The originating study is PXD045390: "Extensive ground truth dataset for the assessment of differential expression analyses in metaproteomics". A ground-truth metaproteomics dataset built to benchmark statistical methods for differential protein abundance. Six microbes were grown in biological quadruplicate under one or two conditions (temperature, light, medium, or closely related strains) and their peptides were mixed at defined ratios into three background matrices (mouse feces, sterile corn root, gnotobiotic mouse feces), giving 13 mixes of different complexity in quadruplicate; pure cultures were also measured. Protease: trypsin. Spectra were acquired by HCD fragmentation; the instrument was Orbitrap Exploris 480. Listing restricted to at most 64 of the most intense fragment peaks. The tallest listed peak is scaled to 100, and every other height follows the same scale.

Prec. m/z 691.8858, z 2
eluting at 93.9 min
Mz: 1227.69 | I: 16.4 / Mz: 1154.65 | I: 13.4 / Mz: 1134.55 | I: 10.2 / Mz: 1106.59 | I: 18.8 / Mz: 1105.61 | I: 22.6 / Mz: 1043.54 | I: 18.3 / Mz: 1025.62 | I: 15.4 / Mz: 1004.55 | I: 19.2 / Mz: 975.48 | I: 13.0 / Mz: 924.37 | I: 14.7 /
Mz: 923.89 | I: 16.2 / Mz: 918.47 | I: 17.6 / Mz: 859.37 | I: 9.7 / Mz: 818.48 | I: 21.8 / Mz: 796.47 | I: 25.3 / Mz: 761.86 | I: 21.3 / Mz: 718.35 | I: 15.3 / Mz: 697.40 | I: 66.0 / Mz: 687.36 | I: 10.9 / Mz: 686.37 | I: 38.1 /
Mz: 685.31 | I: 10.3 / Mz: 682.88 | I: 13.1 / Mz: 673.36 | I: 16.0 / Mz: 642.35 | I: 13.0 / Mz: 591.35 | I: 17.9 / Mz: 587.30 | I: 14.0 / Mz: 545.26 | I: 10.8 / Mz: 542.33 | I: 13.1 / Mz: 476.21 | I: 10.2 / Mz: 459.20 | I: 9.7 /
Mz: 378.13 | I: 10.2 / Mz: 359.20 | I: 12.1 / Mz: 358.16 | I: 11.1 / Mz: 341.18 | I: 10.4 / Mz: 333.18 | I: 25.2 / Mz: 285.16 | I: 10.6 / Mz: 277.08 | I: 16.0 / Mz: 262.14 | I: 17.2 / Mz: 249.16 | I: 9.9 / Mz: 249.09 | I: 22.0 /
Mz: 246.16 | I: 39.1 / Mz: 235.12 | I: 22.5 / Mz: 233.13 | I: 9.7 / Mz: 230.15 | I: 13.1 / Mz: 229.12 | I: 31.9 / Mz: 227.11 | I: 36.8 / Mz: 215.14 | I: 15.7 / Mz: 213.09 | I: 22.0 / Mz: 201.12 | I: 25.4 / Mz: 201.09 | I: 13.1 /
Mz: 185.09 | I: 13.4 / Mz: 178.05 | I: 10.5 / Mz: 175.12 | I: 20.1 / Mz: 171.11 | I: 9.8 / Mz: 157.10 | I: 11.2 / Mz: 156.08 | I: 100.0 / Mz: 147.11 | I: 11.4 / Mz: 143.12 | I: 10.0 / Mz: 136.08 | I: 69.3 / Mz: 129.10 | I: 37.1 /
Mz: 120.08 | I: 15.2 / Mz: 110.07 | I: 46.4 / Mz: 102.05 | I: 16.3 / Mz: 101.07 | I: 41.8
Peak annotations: 102.05 [E immonium]; 110.07 [H immonium]; 120.08 [F immonium]; 156.08 [y(1)]; 201.12 [a(2)]; 227.11 [y(2)]; 229.12 [b(2)]; 358.16 [b(3)]; 459.20 [b(4)]; 542.33 [internal PLFLA]; 587.30 [b(5)]; 642.35 [y(11)^2]; 682.88 [precursor-H2O^2]; 686.37 [b(6)]; 697.40 [y(6)]; 796.47 [y(7)]; 1025.62 [y(9)]; 1154.65 [y(10)]; 1227.69 [b(11)]
Proposed sequence: VEETKVPLFLAH
Chance of being right: 99%
Lower-ranked matches: none
Modified residues: none | Monoisotopic mass: 1381.7606 Da | Precursor mass error: -2.5 ppm | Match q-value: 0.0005 | Order taken from the database: P7-L10